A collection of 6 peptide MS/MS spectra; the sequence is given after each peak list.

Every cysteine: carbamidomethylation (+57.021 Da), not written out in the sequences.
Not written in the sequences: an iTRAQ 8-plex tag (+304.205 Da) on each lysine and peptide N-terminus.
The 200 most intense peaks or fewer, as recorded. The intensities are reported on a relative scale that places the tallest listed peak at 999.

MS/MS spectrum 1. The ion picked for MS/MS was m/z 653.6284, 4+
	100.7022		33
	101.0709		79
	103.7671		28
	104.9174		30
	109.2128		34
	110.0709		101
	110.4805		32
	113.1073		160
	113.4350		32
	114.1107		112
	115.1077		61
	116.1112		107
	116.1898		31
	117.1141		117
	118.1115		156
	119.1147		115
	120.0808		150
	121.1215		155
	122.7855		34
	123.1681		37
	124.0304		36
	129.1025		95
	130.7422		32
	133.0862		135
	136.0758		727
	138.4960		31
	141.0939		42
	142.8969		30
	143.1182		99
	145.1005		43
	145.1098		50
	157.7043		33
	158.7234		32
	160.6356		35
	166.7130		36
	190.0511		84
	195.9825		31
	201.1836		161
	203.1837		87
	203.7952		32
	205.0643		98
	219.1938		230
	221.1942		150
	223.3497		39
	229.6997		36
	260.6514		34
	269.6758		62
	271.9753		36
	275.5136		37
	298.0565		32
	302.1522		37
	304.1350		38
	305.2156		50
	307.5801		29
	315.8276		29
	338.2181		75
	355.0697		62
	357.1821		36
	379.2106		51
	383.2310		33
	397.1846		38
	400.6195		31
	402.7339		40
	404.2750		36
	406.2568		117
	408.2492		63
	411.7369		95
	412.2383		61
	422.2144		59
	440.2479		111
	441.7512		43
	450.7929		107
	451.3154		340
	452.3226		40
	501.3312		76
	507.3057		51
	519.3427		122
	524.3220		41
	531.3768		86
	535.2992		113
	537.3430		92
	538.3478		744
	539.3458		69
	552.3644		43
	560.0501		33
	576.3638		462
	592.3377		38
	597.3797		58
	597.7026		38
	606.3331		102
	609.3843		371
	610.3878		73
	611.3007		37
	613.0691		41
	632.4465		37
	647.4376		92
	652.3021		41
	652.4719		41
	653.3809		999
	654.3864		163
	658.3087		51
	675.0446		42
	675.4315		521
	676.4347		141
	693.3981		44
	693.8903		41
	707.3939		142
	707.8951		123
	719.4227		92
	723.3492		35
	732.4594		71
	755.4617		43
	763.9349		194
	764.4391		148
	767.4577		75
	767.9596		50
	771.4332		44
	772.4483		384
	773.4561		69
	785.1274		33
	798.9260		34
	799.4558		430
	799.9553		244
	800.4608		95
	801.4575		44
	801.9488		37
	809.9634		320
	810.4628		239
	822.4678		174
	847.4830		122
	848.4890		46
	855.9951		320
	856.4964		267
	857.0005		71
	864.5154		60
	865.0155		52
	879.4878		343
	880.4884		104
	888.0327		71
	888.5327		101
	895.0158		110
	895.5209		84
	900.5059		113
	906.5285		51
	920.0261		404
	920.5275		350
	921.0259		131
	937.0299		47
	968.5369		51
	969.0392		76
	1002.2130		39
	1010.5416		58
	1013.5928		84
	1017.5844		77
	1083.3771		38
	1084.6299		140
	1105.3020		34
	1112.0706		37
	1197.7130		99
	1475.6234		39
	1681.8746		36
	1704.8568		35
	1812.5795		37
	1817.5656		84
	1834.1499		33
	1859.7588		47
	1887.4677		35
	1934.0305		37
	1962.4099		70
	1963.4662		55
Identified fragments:
m/z 451.3154: y1 +K
m/z 538.3478: y2 +S
m/z 269.6758: y2++
m/z 609.3843: y3 +A
m/z 772.4483: y4 +Y
m/z 900.5059: y5 +Q
m/z 1013.5928: y6 +L
m/z 1084.6299: y7 +A
m/z 1197.7130: y8 +L
m/z 809.9634: y13++
m/z 895.0158: y15++ +GI
m/z 968.5369: y16++ +M[Oxidation]
m/z 406.2568: b1 +T
m/z 519.3427: b2 +I
m/z 576.3638: b3 +G
m/z 675.4315: b4 +V
m/z 822.4678: b5 +M[Oxidation]
m/z 879.4878: b6 +G
m/z 707.3939: b12++
m/z 763.9349: b13++ +L
m/z 799.4558: b14++ +A
m/z 855.9951: b15++ +L
m/z 920.0261: b16++ +Q
m/z 441.7512: y5-H2O++
m/z 501.3312: b2-H2O
m/z 647.4376: a4
m/z 653.3809: prec++++
m/z 205.0643: internal M[Oxidation]G
m/z 304.1350: internal GVM[Oxidation]
m/z 379.2106: internal GHLA
m/z 101.0709: Imm-Q
m/z 110.0709: Imm-H
m/z 136.0758: Imm-Y
m/z 305.2156: cleaved tag
m/z 113.1073: reporter ion
m/z 114.1107: reporter ion
m/z 115.1077: reporter ion
m/z 116.1112: reporter ion
m/z 117.1141: reporter ion
m/z 118.1115: reporter ion
m/z 119.1147: reporter ion
m/z 121.1215: reporter ion
m/z 452.3226: y1 iso1
m/z 539.3458: y2 iso1
m/z 610.3878: y3 iso1
m/z 676.4347: b4 iso1
m/z 707.8951: b12++ iso1
m/z 764.4391: b13++ iso1
m/z 773.4561: y4 iso1
m/z 799.9553: b14++ iso1
m/z 800.4608: b14++ iso2
m/z 810.4628: y13++ iso1
m/z 856.4964: b15++ iso1
m/z 857.0005: b15++ iso2
m/z 880.4884: b6 iso1
m/z 895.5209: y15++ iso1
m/z 920.5275: b16++ iso1
m/z 921.0259: b16++ iso2
m/z 969.0392: y16++ iso1
Best match: TIGVM[Oxidation]GIGGLGHLALQYASK at M+1 (0.99)

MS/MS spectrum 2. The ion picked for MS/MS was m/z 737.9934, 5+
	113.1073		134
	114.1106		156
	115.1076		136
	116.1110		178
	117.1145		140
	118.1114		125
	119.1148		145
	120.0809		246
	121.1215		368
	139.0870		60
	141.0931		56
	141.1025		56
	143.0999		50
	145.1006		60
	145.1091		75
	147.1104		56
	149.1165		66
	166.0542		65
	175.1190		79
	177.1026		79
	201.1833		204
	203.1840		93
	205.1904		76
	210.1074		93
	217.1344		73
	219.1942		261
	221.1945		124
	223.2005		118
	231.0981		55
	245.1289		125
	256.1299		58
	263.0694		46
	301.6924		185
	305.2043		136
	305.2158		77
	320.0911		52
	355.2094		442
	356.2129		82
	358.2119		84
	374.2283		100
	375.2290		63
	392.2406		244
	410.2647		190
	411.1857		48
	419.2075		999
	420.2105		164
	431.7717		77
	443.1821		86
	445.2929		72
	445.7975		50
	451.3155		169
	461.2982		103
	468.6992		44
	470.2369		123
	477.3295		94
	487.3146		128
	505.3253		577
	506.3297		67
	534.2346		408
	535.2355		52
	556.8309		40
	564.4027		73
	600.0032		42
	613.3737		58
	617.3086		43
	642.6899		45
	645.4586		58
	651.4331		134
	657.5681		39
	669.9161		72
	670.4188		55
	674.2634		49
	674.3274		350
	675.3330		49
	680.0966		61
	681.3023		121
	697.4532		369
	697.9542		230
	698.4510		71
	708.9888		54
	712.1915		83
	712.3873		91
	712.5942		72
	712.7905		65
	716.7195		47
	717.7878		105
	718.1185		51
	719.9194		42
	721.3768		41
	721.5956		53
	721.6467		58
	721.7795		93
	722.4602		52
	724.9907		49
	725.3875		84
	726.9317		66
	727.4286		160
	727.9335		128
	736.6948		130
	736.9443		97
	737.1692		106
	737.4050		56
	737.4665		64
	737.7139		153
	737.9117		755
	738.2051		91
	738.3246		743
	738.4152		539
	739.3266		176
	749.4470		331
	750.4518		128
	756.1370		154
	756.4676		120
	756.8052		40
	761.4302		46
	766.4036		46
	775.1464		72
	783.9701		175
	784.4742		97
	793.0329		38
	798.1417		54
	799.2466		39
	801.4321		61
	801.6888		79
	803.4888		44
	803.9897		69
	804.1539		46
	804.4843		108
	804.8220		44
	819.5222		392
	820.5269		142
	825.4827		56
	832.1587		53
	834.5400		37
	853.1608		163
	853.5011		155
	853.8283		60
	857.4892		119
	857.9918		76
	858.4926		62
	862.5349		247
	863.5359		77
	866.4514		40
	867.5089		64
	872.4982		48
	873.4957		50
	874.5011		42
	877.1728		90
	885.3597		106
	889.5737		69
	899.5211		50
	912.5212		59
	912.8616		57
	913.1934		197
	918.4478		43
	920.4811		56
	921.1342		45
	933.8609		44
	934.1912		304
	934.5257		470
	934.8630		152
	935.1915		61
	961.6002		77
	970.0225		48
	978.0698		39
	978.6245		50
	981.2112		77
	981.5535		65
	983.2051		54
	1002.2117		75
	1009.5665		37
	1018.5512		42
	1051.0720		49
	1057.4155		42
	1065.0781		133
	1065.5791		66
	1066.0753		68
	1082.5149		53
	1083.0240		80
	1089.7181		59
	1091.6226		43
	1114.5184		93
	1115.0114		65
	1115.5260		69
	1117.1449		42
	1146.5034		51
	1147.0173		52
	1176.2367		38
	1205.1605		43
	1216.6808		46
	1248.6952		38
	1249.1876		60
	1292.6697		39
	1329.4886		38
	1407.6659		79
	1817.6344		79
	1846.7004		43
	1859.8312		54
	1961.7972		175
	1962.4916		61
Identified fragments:
m/z 175.1190: y1 +R
m/z 419.2075: y3 +PM[Oxidation]
m/z 210.1074: y3++
m/z 534.2346: y4 +D
m/z 681.3023: y5 +F
m/z 885.3597: y7 +M[Oxidation]G
m/z 443.1821: y7++
m/z 1057.4155: y9 +GD
m/z 1146.5034: y18++
m/z 392.2406: b1 +S
m/z 505.3253: b2 +I
m/z 749.4470: b4 +PF
m/z 862.5349: b5 +L
m/z 961.6002: b6 +V
m/z 697.4532: b7++ +K
m/z 803.4888: b9++ +PD
m/z 680.0966: b10+++ +K
m/z 717.7878: b11+++ +L
m/z 756.1370: b12+++ +D
m/z 775.1464: b13+++ +G
m/z 804.1539: b14+++ +S
m/z 853.1608: b15+++ +M[Oxidation]
m/z 934.1912: b18+++ +AGD
m/z 983.2051: b19+++ +M[Oxidation]
m/z 1002.2117: b20+++ +G
m/z 355.2094: y3-CH4SO
m/z 470.2369: y4-CH4SO
m/z 617.3086: y5-CH4SO
m/z 674.3274: y6-CH4SO
m/z 411.1857: y7-CH4SO++
m/z 1114.5184: y18-CH4SO++
m/z 487.3146: b2-H2O
m/z 477.3295: a2
m/z 834.5400: a5
m/z 724.9907: prec-CH4SO^5
m/z 320.0911: internal GDM[Oxidation]
m/z 358.2119: internal IPF
m/z 645.4586: internal LVK
m/z 873.4957: internal PDKLD
m/z 889.5737: internal PFLVK
m/z 305.2158: cleaved tag
m/z 113.1073: reporter ion
m/z 114.1106: reporter ion
m/z 115.1076: reporter ion
m/z 116.1110: reporter ion
m/z 117.1145: reporter ion
m/z 118.1114: reporter ion
m/z 119.1148: reporter ion
m/z 121.1215: reporter ion
m/z 356.2129: y3-CH4SO iso1
m/z 420.2105: y3 iso1
m/z 506.3297: b2 iso1
m/z 535.2355: y4 iso1
m/z 675.3330: y6-CH4SO iso1
m/z 697.9542: b7++ iso1
m/z 698.4510: b7++ iso2
m/z 718.1185: b11+++ iso1
m/z 750.4518: b4 iso1
m/z 756.4676: b12+++ iso1
m/z 756.8052: b12+++ iso2
m/z 803.9897: b9++ iso1
m/z 804.4843: b14+++ iso1
m/z 804.8220: b14+++ iso2
m/z 853.5011: b15+++ iso1
m/z 853.8283: b15+++ iso2
m/z 863.5359: b5 iso1
m/z 874.5011: internal PDKLD iso1
m/z 934.5257: b18+++ iso1
m/z 934.8630: b18+++ iso2
m/z 935.1915: b18+++ iso3
m/z 1115.0114: y18-CH4SO++ iso1
m/z 1115.5260: y18-CH4SO++ iso2
m/z 1147.0173: y18++ iso1
Best match: SIPFLVKPDKLDGSM[Oxidation]AGDM[Oxidation]GFDPM[Oxidation]R at M+1 (0.85); else SIPFLVKP[Oxidation]DKLDGSMAGDM[Oxidation]GFDPM[Oxidation]R at M+1 (0.10); else SIPFLVKPDKLDGSM[Oxidation]AGDM[Oxidation]GFDP[Oxidation]MR at M+1 (0.05)
The fragments leave the site open.

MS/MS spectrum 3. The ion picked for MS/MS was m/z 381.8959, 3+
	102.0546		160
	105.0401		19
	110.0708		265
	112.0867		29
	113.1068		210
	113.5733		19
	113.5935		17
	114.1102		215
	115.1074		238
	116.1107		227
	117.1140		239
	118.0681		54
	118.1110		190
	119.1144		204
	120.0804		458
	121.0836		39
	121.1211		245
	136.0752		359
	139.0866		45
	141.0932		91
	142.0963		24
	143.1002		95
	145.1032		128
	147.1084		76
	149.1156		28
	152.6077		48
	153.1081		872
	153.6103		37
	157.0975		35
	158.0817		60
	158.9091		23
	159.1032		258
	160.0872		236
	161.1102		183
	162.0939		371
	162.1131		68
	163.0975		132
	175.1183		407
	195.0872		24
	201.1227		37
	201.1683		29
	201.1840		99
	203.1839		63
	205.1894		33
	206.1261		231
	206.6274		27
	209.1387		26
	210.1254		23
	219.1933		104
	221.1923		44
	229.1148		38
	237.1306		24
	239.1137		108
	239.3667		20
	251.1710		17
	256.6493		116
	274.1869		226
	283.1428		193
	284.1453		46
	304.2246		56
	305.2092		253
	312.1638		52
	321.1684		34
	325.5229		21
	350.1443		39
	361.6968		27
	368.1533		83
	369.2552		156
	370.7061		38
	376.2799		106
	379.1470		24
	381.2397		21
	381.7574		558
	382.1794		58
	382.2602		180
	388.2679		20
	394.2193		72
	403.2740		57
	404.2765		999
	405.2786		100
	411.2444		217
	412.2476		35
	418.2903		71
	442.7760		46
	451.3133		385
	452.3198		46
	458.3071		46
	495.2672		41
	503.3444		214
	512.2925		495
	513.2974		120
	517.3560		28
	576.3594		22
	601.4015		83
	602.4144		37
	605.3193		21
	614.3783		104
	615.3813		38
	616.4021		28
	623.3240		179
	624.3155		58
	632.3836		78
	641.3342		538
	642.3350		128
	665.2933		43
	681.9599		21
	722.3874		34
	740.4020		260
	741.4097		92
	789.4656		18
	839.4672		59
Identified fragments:
m/z 175.1183: y1 +R
m/z 274.1869: y2 +V
m/z 411.2444: y3 +H
m/z 206.1261: y3++
m/z 512.2925: y4 +T
m/z 256.6493: y4++
m/z 641.3342: y5 +E
m/z 321.1684: y5++
m/z 740.4020: y6 +V
m/z 370.7061: y6++
m/z 404.2765: b1 +V
m/z 503.3444: b2 +V
m/z 632.3836: b3 +E
m/z 394.2193: y3-NH3
m/z 495.2672: y4-NH3
m/z 623.3240: y5-H2O
m/z 312.1638: y5-H2O++
m/z 722.3874: y6-H2O
m/z 361.6968: y6-H2O++
m/z 614.3783: b3-H2O
m/z 201.1227: internal VE-CO
m/z 209.1387: internal HV-CO
m/z 229.1148: internal VE
m/z 237.1306: internal HV
m/z 239.1137: internal TH
m/z 350.1443: internal ETH-H2O
m/z 368.1533: internal ETH
m/z 102.0546: Imm-E
m/z 110.0708: Imm-H
m/z 112.0867: Imm-R-NH3
m/z 305.2092: cleaved tag
m/z 113.1068: reporter ion
m/z 114.1102: reporter ion
m/z 115.1074: reporter ion
m/z 116.1107: reporter ion
m/z 117.1140: reporter ion
m/z 118.1110: reporter ion
m/z 119.1144: reporter ion
m/z 121.1211: reporter ion
m/z 206.6274: y3++ iso1
m/z 405.2786: b1 iso1
m/z 412.2476: y3 iso1
m/z 513.2974: y4 iso1
m/z 615.3813: b3-H2O iso1
m/z 642.3350: y5 iso1
m/z 741.4097: y6 iso1
Best match: VVETHVR (0.99)

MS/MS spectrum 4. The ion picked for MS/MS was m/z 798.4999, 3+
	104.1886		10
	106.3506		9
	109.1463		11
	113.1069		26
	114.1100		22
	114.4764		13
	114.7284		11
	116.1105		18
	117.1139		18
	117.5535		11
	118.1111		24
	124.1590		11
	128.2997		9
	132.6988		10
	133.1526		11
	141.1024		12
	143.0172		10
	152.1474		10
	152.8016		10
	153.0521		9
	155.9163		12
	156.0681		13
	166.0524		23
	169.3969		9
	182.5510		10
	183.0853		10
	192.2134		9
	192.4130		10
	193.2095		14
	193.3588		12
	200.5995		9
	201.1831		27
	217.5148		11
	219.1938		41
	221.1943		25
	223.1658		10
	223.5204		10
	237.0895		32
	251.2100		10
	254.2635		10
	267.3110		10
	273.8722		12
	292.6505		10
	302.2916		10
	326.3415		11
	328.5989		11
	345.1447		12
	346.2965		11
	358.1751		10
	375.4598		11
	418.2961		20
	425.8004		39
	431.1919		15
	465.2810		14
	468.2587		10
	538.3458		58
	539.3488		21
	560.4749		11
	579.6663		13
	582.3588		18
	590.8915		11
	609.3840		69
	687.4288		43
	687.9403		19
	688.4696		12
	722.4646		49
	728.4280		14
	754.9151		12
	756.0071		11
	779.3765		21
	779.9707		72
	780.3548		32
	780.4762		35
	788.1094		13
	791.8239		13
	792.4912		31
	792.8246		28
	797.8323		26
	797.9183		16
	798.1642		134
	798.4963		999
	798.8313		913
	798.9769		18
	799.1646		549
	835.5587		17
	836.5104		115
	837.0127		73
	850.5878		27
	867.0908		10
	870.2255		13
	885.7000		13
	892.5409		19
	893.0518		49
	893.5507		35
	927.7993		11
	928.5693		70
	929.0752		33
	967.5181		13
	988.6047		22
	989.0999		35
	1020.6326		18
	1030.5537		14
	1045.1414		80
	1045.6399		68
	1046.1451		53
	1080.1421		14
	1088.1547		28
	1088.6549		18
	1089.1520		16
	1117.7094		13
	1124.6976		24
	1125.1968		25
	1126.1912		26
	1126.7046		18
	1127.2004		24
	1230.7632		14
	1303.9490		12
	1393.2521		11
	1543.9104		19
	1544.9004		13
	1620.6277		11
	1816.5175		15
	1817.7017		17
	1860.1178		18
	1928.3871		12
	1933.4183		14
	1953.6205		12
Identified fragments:
m/z 538.3458: y2 +SK
m/z 609.3840: y3 +A
m/z 722.4646: y4 +L
m/z 835.5587: y5 +L
m/z 1020.6326: y7 +GQ
m/z 1230.7632: y9 +PL
m/z 1543.9104: y12 +PES
m/z 988.6047: y13++ +K
m/z 418.2961: b1 +I
m/z 850.5878: b2 +K
m/z 425.8004: b2++
m/z 582.3588: b5++ +PES
m/z 687.4288: b7++ +PL
m/z 779.9707: b9++ +GQ
m/z 836.5104: b10++ +L
m/z 893.0518: b11++ +L
m/z 928.5693: b12++ +A
m/z 792.4912: prec-H2O+++
m/z 798.4963: prec+++
m/z 113.1069: reporter ion
m/z 114.1100: reporter ion
m/z 116.1105: reporter ion
m/z 117.1139: reporter ion
m/z 118.1111: reporter ion
m/z 539.3488: y2 iso1
m/z 687.9403: b7++ iso1
m/z 780.4762: b9++ iso1
m/z 792.8246: prec-H2O+++ iso1
m/z 798.8313: prec+++ iso1
m/z 799.1646: prec+++ iso2
m/z 837.0127: b10++ iso1
m/z 893.5507: b11++ iso1
m/z 929.0752: b12++ iso1
m/z 989.0999: y13++ iso1
m/z 1544.9004: y12 iso1
Best match: IKPESPLGQLLASK (0.99)

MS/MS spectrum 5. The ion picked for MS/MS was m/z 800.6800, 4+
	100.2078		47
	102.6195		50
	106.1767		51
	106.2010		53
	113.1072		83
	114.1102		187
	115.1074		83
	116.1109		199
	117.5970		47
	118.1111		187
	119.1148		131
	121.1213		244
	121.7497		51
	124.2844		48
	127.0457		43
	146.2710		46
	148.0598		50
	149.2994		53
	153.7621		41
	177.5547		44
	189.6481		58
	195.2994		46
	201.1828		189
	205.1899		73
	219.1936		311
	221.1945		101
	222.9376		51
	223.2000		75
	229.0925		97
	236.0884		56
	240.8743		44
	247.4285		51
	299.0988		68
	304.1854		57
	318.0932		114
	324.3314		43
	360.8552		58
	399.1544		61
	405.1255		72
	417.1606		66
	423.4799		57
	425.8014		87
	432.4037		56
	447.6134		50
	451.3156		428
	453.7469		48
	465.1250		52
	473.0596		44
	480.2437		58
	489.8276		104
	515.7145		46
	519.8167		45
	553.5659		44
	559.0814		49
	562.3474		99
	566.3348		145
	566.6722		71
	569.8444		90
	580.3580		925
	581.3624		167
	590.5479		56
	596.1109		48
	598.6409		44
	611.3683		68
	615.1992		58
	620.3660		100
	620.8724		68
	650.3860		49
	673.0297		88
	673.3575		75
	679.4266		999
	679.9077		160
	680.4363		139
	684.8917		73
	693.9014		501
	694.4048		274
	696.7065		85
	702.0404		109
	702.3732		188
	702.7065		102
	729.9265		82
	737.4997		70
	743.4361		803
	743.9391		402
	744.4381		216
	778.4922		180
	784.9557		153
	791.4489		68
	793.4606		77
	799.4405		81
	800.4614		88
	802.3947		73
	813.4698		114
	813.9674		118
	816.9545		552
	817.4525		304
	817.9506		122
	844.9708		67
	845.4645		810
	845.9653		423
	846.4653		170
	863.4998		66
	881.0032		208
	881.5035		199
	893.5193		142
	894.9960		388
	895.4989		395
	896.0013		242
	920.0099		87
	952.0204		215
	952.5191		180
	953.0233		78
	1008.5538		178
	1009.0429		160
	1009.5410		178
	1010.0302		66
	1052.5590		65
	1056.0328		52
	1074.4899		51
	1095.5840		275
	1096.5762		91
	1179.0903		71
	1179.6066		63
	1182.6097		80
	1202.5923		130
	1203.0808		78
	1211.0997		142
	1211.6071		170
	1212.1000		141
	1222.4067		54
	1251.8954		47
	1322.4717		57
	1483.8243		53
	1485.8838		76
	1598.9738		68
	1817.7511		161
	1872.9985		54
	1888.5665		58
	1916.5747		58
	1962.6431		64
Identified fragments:
m/z 451.3156: y1 +K
m/z 580.3580: y2 +E
m/z 679.4266: y3 +V
m/z 778.4922: y4 +V
m/z 893.5193: y5 +D
m/z 1008.5538: y6 +D
m/z 1095.5840: y7 +S
m/z 1182.6097: y8 +S
m/z 425.8014: b2++ +KI
m/z 489.8276: b3++ +Q
m/z 569.8444: b4++ +C
m/z 620.3660: b5++ +T
m/z 693.9014: b6++ +F
m/z 743.4361: b7++ +V
m/z 816.9545: b8++ +M[Oxidation]
m/z 845.4645: b9++ +G
m/z 894.9960: b10++ +V
m/z 952.0204: b11++ +N
m/z 1009.0429: b12++ +N
m/z 1052.5590: b13++ +S
m/z 1211.0997: b16++ +SDD
m/z 562.3474: y2-H2O
m/z 611.3683: b5-H2O++
m/z 684.8917: b6-H2O++
m/z 1202.5923: b16-NH3++
m/z 229.0925: internal NN
m/z 318.0932: internal SDD
m/z 405.1255: internal SSDD
m/z 417.1606: internal SDDV
m/z 113.1072: reporter ion
m/z 114.1102: reporter ion
m/z 115.1074: reporter ion
m/z 116.1109: reporter ion
m/z 118.1111: reporter ion
m/z 119.1148: reporter ion
m/z 121.1213: reporter ion
m/z 581.3624: y2 iso1
m/z 620.8724: b5++ iso1
m/z 680.4363: y3 iso1
m/z 694.4048: b6++ iso1
m/z 743.9391: b7++ iso1
m/z 744.4381: b7++ iso2
m/z 817.4525: b8++ iso1
m/z 817.9506: b8++ iso2
m/z 845.9653: b9++ iso1
m/z 846.4653: b9++ iso2
m/z 895.4989: b10++ iso1
m/z 896.0013: b10++ iso2
m/z 952.5191: b11++ iso1
m/z 953.0233: b11++ iso2
m/z 1009.5410: b12++ iso1
m/z 1010.0302: b12++ iso2
m/z 1096.5762: y7 iso1
m/z 1203.0808: b16-NH3++ iso1
m/z 1211.6071: b16++ iso1
m/z 1212.1000: b16++ iso2
Best match: KIQCTFVM[Oxidation]GVNNSSDDVVEK at M+1 (0.99)

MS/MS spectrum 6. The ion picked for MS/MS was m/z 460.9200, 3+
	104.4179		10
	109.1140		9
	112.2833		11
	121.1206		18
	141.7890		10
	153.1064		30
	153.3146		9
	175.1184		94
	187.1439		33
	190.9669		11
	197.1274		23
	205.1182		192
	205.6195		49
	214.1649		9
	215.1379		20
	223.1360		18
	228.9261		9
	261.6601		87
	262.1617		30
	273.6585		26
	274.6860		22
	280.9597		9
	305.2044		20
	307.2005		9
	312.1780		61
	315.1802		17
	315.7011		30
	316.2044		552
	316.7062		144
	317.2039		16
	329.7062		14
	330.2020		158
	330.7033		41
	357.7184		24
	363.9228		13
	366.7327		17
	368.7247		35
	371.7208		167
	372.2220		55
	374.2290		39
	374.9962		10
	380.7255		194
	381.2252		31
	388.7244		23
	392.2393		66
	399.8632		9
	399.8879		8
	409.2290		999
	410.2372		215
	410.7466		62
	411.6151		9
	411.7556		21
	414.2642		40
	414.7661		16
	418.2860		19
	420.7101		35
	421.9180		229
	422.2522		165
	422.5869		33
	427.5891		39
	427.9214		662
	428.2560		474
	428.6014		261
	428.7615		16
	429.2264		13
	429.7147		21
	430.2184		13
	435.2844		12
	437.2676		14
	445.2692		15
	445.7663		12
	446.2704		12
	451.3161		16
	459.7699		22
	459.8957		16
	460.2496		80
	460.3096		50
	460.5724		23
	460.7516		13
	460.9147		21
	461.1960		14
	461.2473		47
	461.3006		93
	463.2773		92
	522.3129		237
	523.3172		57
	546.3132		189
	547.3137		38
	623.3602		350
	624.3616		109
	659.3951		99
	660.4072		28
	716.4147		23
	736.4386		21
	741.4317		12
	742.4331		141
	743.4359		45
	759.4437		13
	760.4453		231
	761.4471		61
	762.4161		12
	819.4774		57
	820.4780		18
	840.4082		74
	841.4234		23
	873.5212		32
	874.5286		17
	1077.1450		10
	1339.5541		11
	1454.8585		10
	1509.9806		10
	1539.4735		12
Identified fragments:
m/z 175.1184: y1 +R
m/z 312.1780: y2 +H
m/z 409.2290: y3 +P
m/z 205.1182: y3++
m/z 522.3129: y4 +L
m/z 261.6601: y4++
m/z 623.3602: y5 +T
m/z 736.4386: y6 +L
m/z 368.7247: y6++
m/z 392.2393: b1 +S
m/z 463.2773: b2 +A
m/z 819.4774: y7-H3PO4
m/z 445.2692: b2-H2O
m/z 546.3132: b3-H3PO4
m/z 659.3951: b4-H3PO4
m/z 760.4453: b5-H3PO4
m/z 840.4082: b5-H2O
m/z 435.2844: a2
m/z 427.9214: prec-H3PO4+++
m/z 187.1439: internal LT-CO
m/z 197.1274: internal LT-H2O
m/z 215.1379: internal LT
m/z 121.1206: reporter ion
m/z 205.6195: y3++ iso1
m/z 262.1617: y4++ iso1
m/z 410.2372: y3 iso1
m/z 428.2560: prec-H3PO4+++ iso1
m/z 523.3172: y4 iso1
m/z 547.3137: b3-H3PO4 iso1
m/z 624.3616: y5 iso1
m/z 660.4072: b4-H3PO4 iso1
m/z 761.4471: b5-H3PO4 iso1
m/z 820.4780: y7-H3PO4 iso1
m/z 841.4234: b5-H2O iso1
Best match: SAT[Phospho]LTLPHR at M+1 (0.90)

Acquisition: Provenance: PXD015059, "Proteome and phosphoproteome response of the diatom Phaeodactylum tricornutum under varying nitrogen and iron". Sample: Phaeodactylum tricornutum. What were the spectra measured on? LTQ Orbitrap Velos.